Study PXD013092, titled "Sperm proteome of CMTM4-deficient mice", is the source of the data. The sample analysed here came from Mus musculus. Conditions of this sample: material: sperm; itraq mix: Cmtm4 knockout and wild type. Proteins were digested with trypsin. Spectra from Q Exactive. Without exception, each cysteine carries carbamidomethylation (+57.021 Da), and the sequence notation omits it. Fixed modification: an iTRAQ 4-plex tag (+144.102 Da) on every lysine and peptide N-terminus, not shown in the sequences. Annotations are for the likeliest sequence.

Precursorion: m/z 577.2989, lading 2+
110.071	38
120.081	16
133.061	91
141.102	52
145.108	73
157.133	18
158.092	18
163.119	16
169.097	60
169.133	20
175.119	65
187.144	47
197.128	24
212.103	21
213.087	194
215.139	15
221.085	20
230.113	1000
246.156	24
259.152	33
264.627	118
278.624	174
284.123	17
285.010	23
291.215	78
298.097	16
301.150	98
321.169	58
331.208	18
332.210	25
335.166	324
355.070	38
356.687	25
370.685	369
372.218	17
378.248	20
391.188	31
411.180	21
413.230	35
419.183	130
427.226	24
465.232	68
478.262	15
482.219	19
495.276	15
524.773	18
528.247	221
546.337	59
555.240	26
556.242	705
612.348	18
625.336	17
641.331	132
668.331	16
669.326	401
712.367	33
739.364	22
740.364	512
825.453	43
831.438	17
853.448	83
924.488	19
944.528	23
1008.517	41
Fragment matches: 133.061 [y1 +N] | 230.113 [y2 +P] | 301.150 [y3 +A] | 259.152 [b1 +N] | 419.183 [b2 +C] | 556.242 [b3 +H] | 669.326 [b4 +L] | 335.166 [b4++] | 740.364 [b5 +A] | 370.685 [b5++] | 853.448 [b6 +I] | 427.226 [b6++] | 924.488 [b7 +A] | 212.103 [y2-H2O] | 213.087 [y2-NH3] | 284.123 [y3-NH3] | 391.188 [a2] | 528.247 [a3] | 641.331 [a4] | 712.367 [a5] | 825.453 [a6] | 141.102 [internal-AP-CO] | 169.097 [internal-AP] | 298.097 [internal-CH] | 411.180 [internal-CHL] | 482.219 [internal-CHLA] | 110.071 [imm H] | 145.108 [whole tag]
Proposed peptide: NCHLAIAPN
Reliability: very strong
Modified residues: only the fixed ones | Molecular formula: C46[13C]3H80N15[15N]O14S | Precursor error: +0.1 ppm | Explained intensity: 79% | Cleavages seen: 8 of 8 | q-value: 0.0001 | From protein: Lactotransferrin (Ltf, P08071) | Location: 604-612 | Termini: one end was not made by the enzyme | Order taken from the database: none